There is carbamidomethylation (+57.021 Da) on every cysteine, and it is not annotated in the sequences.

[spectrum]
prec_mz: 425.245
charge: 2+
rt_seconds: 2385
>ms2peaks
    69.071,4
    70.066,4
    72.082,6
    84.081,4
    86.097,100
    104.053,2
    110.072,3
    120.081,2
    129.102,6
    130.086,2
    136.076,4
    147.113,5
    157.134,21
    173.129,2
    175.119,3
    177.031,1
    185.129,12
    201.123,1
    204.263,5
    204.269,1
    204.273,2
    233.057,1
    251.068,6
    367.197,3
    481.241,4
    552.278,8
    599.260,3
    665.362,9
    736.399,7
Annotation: y1 +K (147.113); y3 +GY (367.197); y4 +N (481.241); y5 +A (552.278); y6 +I (665.362); y7 +A (736.399); b2 +IA (185.129); y1-H2O (129.102); y1-NH3 (130.086); a2 (157.134); imm K-NH3 (84.081); imm L/I (86.097); imm Y (136.076)
Peptide candidates:
* IAIANGYK, 70%
* IALANGYK, 30%
Mass alone cannot separate the I and L versions.
Observed mass: 848.475 Da

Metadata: Enzyme: trypsin. Acquisition was done on Q Exactive.